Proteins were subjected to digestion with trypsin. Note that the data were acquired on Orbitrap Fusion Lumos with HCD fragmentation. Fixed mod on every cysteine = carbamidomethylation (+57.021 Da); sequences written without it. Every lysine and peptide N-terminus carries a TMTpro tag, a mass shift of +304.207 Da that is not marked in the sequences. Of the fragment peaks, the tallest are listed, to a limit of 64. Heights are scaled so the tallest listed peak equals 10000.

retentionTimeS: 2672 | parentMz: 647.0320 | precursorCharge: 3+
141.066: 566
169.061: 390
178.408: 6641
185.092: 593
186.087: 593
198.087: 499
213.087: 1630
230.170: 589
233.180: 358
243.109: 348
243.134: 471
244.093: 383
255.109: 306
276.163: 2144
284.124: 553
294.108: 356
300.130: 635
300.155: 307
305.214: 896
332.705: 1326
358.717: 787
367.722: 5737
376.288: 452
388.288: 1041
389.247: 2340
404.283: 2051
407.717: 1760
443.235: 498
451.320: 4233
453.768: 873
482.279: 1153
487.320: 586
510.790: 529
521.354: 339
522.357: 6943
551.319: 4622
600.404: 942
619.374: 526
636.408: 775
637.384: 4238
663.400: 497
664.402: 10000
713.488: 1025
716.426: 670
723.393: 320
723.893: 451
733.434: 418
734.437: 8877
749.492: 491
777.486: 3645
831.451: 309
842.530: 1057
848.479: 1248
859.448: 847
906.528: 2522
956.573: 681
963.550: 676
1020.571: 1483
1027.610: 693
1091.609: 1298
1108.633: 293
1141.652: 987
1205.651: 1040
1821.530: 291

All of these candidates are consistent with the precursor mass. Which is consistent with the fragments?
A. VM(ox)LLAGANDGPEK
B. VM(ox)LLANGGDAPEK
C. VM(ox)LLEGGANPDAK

Answer: C (VM(ox)LLEGGANPDAK).

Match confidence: high, 99%
Ions assigned: 185.092 -> int PD-28, 186.087 -> int AN, 213.087 -> int PD, 243.109 -> int GAN, 243.134 -> int LE, 244.093 -> int EGG, 284.124 -> int PDA, 300.130 -> int GGAN, 300.155 -> int LEG, 305.214 -> tag ion, 358.717 -> y4-18^2, 367.722 -> y4^2, 376.288 -> a1, 404.283 -> b1, 451.320 -> y1, 487.320 -> b2-64, 522.357 -> y2, 551.319 -> b2, 600.404 -> b3-64, 619.374 -> y3-18, 636.408 -> a3, 637.384 -> y3, 664.402 -> b3, 713.488 -> b4-64, 716.426 -> y4-18, 734.437 -> y4, 749.492 -> a4, 777.486 -> b4, 831.451 -> y5-17, 842.530 -> b5-64, 848.479 -> y5, 906.528 -> b5, 956.573 -> b7-64, 963.550 -> b6, 1020.571 -> b7, 1027.610 -> b8-64, 1091.609 -> b8, 1141.652 -> b9-64, 1205.651 -> b9